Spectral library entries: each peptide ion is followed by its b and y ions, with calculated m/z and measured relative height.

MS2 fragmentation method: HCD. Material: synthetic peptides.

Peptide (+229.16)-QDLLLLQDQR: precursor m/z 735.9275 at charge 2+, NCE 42
175.119 21 y_1
303.178 100 y_2
358.229 12 b_1
418.204 2 y_3
473.256 47 b_2
546.263 2 y_4
586.340 25 b_3
659.347 2 y_5
699.424 25 b_4
772.431 2 y_6
812.508 13 b_5
885.515 2 y_7
925.592 2 b_6
998.599 6 y_8
1113.626 2 y_9
1168.677 1 b_8

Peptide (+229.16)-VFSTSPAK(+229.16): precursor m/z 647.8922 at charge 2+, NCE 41
329.239 76 b_1
376.276 58 y_1
447.313 11 y_2
476.307 35 b_2
544.366 100 y_3
563.339 30 b_3
631.398 36 y_4
664.387 21 b_4
732.445 17 y_5
751.419 33 b_5
819.477 29 y_6
919.509 7 b_7
966.546 35 y_7

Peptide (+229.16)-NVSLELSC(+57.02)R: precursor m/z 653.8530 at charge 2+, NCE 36
175.119 32 y_1
335.150 6 y_2
344.213 35 b_1
422.182 7 y_3
443.282 23 b_2
530.314 28 b_3
535.266 37 y_4
643.398 27 b_4
664.308 8 y_5
772.440 100 b_5
777.392 11 y_6
864.424 45 y_7
885.524 31 b_6
963.493 29 y_8
972.556 26 b_7
1132.587 17 b_8

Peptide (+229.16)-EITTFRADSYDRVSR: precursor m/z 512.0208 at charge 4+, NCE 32
175.119 11 y_1
259.164 78 y_4^2
262.151 11 y_2
359.213 11 b_1
361.219 14 y_3
441.725 100 y_7^2
457.897 5 y_11^3
472.297 14 b_2
489.285 8 b_6^2
499.239 11 y_8^2
534.757 27 y_9^2
562.288 14 b_12^3
562.957 19 y_14^3
573.345 8 b_3
582.317 76 b_8^2
624.321 11 b_14^3
625.833 22 b_9^2
674.392 8 b_4
707.364 5 b_10^2
764.878 27 b_11^2

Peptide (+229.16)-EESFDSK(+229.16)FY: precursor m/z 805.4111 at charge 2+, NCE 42
182.081 2 y_1
329.150 2 y_2
359.213 97 b_1
488.255 78 b_2
575.287 50 b_3
641.340 9 b_7^2
686.407 14 y_3
714.874 3 b_8^2
722.356 18 b_4
773.440 41 y_4
837.383 100 b_5
888.466 9 y_5
924.415 19 b_6
1035.535 4 y_6
1122.567 7 y_7
1251.609 5 y_8

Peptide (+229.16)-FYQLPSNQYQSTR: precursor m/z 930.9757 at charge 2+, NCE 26
668.361 67 b_3
781.445 67 b_4
1080.507 100 y_9
1484.713 33 y_12

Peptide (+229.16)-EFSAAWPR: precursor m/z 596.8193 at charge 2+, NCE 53
175.119 54 y_1
272.172 34 y_2
359.213 68 b_1
458.251 3 y_3
506.281 47 b_2
529.288 5 y_4
593.313 100 b_3
600.325 3 y_5
664.350 46 b_4
687.357 3 y_6
735.387 10 b_5

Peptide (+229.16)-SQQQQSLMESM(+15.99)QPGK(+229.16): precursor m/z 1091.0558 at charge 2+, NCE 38
317.202 12 b_1
376.276 18 y_1
433.297 5 y_2
445.261 18 b_2
530.350 100 y_3
573.319 21 b_3
658.409 8 y_4
701.378 18 b_4
829.437 19 b_5
916.469 20 b_6
1029.553 20 b_7
1160.593 13 b_8
1289.636 10 b_9
1376.668 6 b_10

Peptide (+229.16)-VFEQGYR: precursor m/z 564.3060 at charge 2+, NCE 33
175.119 100 y_1
329.239 78 b_1
338.182 7 y_2
395.204 10 y_3
476.307 36 b_2
523.262 91 y_4
605.350 96 b_3
652.305 15 y_5
733.408 43 b_4
790.430 83 b_5
799.373 74 y_6
953.493 34 b_6

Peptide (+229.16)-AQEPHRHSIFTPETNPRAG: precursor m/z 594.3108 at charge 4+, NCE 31
308.164 6 y_6^2
391.542 20 b_8^3
400.230 24 y_4
421.212 77 y_8^2
429.237 23 b_9^3
471.736 9 y_9^2
478.260 36 b_10^3
511.942 17 b_11^3
514.273 17 y_5
558.308 27 b_3
573.961 4 y_15^3
586.810 42 b_8^2
587.307 28 b_13^3
615.321 52 y_6
643.352 49 b_9^2
716.886 46 b_10^2
744.363 22 y_7
767.410 28 b_11^2
841.416 100 y_8
880.458 6 b_13^2
942.464 9 y_9
1089.532 5 y_10